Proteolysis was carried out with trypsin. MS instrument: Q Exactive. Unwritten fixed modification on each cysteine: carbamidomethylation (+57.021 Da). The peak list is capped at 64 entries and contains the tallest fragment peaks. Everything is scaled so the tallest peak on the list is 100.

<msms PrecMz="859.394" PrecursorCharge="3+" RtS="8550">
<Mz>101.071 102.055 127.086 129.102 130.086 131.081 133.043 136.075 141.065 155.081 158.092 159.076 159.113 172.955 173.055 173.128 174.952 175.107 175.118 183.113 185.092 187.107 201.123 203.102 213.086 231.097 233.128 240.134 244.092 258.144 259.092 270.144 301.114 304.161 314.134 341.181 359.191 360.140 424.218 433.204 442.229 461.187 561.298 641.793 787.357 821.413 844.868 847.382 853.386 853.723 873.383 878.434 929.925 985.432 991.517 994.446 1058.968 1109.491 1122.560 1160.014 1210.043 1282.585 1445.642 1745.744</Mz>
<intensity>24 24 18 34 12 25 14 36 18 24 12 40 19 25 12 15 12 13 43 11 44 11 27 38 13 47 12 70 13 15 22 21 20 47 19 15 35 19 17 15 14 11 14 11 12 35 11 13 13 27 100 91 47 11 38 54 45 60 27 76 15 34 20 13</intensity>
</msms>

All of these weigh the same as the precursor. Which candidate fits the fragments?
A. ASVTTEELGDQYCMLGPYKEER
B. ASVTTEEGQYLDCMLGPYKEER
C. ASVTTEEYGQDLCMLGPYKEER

Answer: A
Looking at matched b and y ions, we get 23 for A, 18 for B and 18 for C.

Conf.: confident
Peak assignments: 175.118 is y1 | 304.161 is y2 | 433.204 is y3 | 561.298 is y4 | 821.413 is y6 | 878.434 is y7 | 991.517 is y8 | 1122.560 is y9 | 1282.585 is y10 | 641.793 is y10 2+ | 1445.642 is y11 | 787.357 is y12 2+ | 844.868 is y13 2+ | 1745.744 is y14 | 873.383 is y14 2+ | 929.925 is y15 2+ | 994.446 is y16 2+ | 1058.968 is y17 2+ | 1109.491 is y18 2+ | 1160.014 is y19 2+ | 159.076 is b2 | 258.144 is b3 | 359.191 is b4 | 158.092 is y1-NH3 | 141.065 is b2-H2O | 240.134 is b3-H2O | 341.181 is b4-H2O | 442.229 is b5-H2O | 131.081 is a2 | 853.386 is precursor-H2O 3+ | 853.723 is precursor-NH3 3+ | 127.086 is int GP-CO | 155.081 is int GP | 159.113 is int SV-CO | 173.055 is int GD | 173.128 is int VT-CO | 175.107 is int TT-CO | 183.113 is int VT-H2O | 185.092 is int TT-H2O | 187.107 is int SV | 201.123 is int VT | 203.102 is int TT | 213.086 is int TE-H2O | 231.097 is int TE | 244.092 is int DQ | 259.092 is int EE | 301.114 is int GDQ | 360.140 is int TEE | 461.187 is int TTEE | 101.071 is Q immonium | 102.055 is E immonium | 133.043 is C(cam) immonium | 136.075 is Y immonium